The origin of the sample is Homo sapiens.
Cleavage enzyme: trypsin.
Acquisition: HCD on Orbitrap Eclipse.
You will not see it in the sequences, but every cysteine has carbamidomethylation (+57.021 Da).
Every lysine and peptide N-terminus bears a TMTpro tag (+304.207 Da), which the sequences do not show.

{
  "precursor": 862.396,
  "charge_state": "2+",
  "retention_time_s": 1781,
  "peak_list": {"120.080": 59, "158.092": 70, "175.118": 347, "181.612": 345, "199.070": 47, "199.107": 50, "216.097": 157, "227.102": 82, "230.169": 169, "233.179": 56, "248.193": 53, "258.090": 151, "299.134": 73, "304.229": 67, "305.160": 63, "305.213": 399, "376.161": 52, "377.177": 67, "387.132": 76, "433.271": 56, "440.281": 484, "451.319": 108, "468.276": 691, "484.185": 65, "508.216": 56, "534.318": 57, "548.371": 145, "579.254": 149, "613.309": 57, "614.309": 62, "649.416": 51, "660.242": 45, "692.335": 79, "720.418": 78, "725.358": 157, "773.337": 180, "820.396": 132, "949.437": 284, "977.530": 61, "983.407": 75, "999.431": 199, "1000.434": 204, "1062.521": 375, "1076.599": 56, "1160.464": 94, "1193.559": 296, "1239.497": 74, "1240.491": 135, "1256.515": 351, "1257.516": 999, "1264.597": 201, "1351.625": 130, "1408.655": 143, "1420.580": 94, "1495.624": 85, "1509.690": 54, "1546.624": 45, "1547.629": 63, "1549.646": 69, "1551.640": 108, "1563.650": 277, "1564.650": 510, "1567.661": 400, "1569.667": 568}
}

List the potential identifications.
YPCPECGSFFR - very high, 99%

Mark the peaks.
y1: 175.118
y5: 613.309
y6: 773.337
y8: 999.431
y10: 1256.515
b1: 468.276
b3: 725.358
y1-NH3: 158.092
y2-NH3: 305.160
y10-NH3: 1239.497
a1: 440.281
internal CPE: 387.132
internal PCPE: 484.185
Imm-F: 120.080
cleaved tag: 305.213
y8 isotope: 1000.434